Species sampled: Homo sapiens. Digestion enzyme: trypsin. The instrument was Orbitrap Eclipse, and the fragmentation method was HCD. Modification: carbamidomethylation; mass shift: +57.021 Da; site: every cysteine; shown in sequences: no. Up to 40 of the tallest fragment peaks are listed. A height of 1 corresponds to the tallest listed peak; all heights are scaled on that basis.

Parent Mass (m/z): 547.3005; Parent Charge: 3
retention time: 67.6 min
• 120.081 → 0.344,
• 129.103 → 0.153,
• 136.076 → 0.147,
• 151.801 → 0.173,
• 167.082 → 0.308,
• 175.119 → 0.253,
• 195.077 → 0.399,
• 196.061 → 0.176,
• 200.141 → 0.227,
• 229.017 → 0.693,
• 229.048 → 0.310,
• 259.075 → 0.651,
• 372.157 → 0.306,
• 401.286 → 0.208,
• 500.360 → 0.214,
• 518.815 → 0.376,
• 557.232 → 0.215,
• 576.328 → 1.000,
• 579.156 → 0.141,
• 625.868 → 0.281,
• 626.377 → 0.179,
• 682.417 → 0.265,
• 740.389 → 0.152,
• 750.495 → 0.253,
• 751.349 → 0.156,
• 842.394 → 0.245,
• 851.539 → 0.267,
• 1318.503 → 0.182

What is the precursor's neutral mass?
The value is 1638.880 Da, the product of (m/z − 1.00728) and 3.

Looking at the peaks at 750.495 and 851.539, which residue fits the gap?
The distance between the peaks is 101.044, which fits the residue mass of threonine (T), 101.048.

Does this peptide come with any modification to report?
Yes, this peptide has oxidation on M2.

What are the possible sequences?
EM[Oxidation]LVDGQTHLVLIR [firm, 99%]

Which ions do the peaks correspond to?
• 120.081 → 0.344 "?",
• 129.103 → 0.153 "?",
• 136.076 → 0.147 "?",
• 151.801 → 0.173 "?",
• 167.082 → 0.308 "?",
• 175.119 → 0.253 "y1",
• 195.077 → 0.399 "?",
• 196.061 → 0.176 "?",
• 200.141 → 0.227 "?",
• 229.017 → 0.693 "?",
• 229.048 → 0.310 "?",
• 259.075 → 0.651 "b2-H2O",
• 372.157 → 0.306 "b3-H2O",
• 401.286 → 0.208 "y3",
• 500.360 → 0.214 "y4",
• 518.815 → 0.376 "y9²⁺",
• 557.232 → 0.215 "?",
• 576.328 → 1.000 "y10²⁺",
• 579.156 → 0.141 "?",
• 625.868 → 0.281 "y11²⁺",
• 626.377 → 0.179 "?",
• 682.417 → 0.265 "y12²⁺",
• 740.389 → 0.152 "?",
• 750.495 → 0.253 "y6",
• 751.349 → 0.156 "?",
• 842.394 → 0.245 "?",
• 851.539 → 0.267 "y7",
• 1318.503 → 0.182 "?"

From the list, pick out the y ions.
y1, y3, y4, y6, y7, y9, y10, y11 and y12.

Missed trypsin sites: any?
No, none.